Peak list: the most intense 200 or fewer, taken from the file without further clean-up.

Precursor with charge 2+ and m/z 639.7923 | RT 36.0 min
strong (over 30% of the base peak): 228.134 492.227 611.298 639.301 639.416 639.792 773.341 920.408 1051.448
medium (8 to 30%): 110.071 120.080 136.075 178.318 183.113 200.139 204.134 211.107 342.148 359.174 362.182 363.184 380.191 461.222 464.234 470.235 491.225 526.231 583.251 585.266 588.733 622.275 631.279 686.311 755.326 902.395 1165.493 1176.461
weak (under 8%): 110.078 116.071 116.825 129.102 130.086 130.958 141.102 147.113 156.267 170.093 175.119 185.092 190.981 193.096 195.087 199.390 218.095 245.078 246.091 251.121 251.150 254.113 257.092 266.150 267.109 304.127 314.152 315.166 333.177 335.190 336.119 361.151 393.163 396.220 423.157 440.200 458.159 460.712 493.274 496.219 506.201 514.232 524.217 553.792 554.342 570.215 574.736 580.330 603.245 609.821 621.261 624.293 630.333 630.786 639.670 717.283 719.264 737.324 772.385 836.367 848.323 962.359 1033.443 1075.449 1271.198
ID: LNMFSTDHEGK
ID confidence: 99%
Runners-up: n/a
Theoretical neutral mass: 1277.5710 Da
Identified fragments: 639.792 [p^2] | 920.408 [y8] | 228.134 [b2] | 773.341 [y7] | 1051.448 [y9] | 526.231 [y9^2] | 583.251 [y10^2] | 359.174 [b3] | 686.311 [y6] | 631.279 [p-NH3^2] | 211.107 [b2-NH3] | 470.235 [y4] | 110.071 [Imm-H] | 1165.493 [y10] | 120.080 [Imm-F] | 902.395 [y8-H2O] | 204.134 [y2] | 200.139 [a2] | 342.148 [b3-NH3] | 755.326 [y7-H2O] | 585.266 [y5] | 1075.449 [b9] | 218.095 [internal NM-CO] | 1033.443 [y9-H2O] | 333.177 [y3] | 630.786 [p-H2O^2] | 246.091 [internal NM] | 574.736 [y10-NH3^2] | 460.712 [y8^2] | 129.102 [y1-H2O] | 267.109 [internal HE] | 315.166 [y3-H2O] | 130.086 [y1-NH3] | 147.113 [y1]

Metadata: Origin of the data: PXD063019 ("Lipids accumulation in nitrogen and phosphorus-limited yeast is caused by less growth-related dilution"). The study covers Yarrowia lipolytica and Rhodotorula toruloides. The sample: strain: IFO0880; material: cells; method: label-free data-dependent acquisition, Orbitrap Fusion Lumos. The proteins underwent trypsin digestion. MS/MS fragmentation: HCD.